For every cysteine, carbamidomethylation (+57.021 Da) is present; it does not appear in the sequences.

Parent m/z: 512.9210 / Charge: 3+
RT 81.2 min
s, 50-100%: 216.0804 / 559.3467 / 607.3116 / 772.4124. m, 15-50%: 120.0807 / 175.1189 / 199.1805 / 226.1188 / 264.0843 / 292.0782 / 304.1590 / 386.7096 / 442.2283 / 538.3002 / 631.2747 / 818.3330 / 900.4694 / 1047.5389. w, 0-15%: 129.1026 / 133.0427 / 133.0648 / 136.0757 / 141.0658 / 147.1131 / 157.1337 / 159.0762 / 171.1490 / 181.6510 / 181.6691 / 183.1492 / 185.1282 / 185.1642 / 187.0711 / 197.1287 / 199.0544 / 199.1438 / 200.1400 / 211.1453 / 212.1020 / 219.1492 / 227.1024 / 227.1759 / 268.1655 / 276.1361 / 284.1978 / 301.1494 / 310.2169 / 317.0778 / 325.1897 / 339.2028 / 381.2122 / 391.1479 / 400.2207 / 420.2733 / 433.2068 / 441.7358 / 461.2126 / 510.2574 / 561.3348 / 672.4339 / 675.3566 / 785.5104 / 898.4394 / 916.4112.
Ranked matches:
  CMVVFQPHLYSR: near certain, 99%
PTMs: only the fixed ones
Molecular formula: C69H105N19O17S2
Calculated monoisotopic mass: 1535.7377 Da
Backbone bonds with an ion: 8 of 11
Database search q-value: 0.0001
Source protein: UDP-N-acetylmuramate--L-alanine ligase (murC, P9WJL7)
Observed mass: 1535.741 Da
Residues the ladder does not order: C1-M2, L9-S11
Assignments: {"772.4124": "y6+", "120.0807": "imm F", "264.0843": "a2+", "386.7096": "y6++", "1047.5389": "y8+", "175.1189": "y1+", "292.0782": "b2+", "538.3002": "y4+", "442.2283": "y7-NH3++", "900.4694": "y7+", "391.1479": "b3+", "136.0757": "imm Y", "675.3566": "y5+", "441.7358": "y7-H2O++", "133.0427": "a1+"}

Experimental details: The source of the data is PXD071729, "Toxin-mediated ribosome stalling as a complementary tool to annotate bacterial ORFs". Derived from Mycobacterium tuberculosis H37Rv. For digestion, trypsin was used. MS instrument: Orbitrap Eclipse.